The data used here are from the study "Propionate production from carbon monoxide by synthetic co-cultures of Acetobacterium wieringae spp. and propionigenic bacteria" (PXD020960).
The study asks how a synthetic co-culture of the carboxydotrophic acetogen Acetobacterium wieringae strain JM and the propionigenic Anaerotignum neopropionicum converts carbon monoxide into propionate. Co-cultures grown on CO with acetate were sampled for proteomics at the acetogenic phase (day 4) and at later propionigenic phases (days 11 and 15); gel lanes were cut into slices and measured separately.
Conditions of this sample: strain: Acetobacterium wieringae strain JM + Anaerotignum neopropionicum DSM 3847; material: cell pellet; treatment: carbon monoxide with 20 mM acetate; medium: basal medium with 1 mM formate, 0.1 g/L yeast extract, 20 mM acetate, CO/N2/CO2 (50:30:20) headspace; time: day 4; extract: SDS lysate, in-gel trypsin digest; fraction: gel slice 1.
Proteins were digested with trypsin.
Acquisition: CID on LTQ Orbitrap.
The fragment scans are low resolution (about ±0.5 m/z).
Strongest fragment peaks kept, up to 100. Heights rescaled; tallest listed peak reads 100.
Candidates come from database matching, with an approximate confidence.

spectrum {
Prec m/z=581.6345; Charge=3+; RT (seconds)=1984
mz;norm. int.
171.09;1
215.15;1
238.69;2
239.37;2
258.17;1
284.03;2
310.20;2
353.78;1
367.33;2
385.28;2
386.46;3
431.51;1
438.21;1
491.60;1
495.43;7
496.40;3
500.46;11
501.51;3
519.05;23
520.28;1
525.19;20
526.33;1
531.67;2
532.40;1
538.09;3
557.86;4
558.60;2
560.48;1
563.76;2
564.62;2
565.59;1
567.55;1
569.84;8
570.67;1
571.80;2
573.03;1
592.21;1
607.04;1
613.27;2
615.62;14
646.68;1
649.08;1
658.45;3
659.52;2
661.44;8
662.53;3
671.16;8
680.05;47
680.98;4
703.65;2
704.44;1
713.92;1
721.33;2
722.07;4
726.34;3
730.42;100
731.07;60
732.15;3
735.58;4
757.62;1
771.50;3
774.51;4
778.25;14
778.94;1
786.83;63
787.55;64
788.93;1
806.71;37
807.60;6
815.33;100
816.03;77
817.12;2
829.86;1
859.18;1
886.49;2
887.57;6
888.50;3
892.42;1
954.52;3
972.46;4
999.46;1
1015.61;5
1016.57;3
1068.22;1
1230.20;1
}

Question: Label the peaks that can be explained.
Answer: 495.43: y4, 658.45: y5, 771.50: y6, 386.46: y6++, 886.49: y7, 500.46: y8++, 557.86: y9++, 615.62: y10++, 680.05: y11++, 730.42: y12++, 786.83: y13++, 525.19: y13+++, 815.33: y14++, 385.28: b4, 972.46: b9, 721.33: y12-H2O++, 519.05: y13-H2O+++, 726.34: b7-H2O, 954.52: b9-H2O, 778.25: y13-H2O++ or y13-NH3++, 496.40: y4 13C

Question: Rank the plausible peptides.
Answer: LGLTEDDLDLYGKYK
Assignment confidence: 99%
Not ruled out: none in contention

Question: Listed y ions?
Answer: y4, y5, y6, y7, y8, y9, y10, y11, y12, y13 and y14.

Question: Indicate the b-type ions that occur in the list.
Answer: b4 and b9.

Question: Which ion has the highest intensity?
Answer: m/z 730.42 = y12++; the last 12 residues (TEDDLDLYGKYK), charge 2+.

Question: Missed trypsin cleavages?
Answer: 1, C-terminal to K13.